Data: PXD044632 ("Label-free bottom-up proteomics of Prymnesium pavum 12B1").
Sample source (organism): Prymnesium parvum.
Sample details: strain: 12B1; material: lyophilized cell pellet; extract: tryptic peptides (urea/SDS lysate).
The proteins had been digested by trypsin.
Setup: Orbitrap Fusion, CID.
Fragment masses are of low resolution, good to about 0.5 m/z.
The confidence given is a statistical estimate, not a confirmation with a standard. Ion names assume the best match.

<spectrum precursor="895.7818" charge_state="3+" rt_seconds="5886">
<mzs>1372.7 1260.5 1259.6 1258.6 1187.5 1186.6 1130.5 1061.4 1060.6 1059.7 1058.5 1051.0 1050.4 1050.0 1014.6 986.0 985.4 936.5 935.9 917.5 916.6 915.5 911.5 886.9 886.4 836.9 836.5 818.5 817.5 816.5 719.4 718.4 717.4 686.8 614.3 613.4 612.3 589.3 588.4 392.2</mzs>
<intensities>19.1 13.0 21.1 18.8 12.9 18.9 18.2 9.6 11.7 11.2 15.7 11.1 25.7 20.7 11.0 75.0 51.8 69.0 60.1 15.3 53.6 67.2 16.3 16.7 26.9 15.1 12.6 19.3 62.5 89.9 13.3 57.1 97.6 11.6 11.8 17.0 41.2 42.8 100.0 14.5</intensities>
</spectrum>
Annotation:
392.2: y4
588.4: y6 +PV
717.4: y7 +E
816.5: y8 +V
915.5: y9 +V
1014.6: y10 +V
1186.6: y12 +GD
1130.5: y22²⁺
612.3: b6
911.5: b9 +PTT
1058.5: b10 +F
1258.6: b12 +AE
686.8: b13²⁺ +I
836.5: b16²⁺ +QGD
886.4: b17²⁺ +V
935.9: b18²⁺ +V
985.4: b19²⁺ +V
1050.0: b20²⁺ +E
589.3: y6 isotope
613.4: b6 isotope
718.4: y7 isotope
1187.5: y12 isotope
Likeliest peptide: MPPTGQPTTFAEIQGDVVVEPVSGTK
Assignment confidence: highly likely
Modified residues: none; Monoisotopic mass: 2684.3367 Da; Matched intensity: 63%; Bonds covered: 13 of 25; Organism: Prymnesium parvum; Neutral mass: 2684.324 Da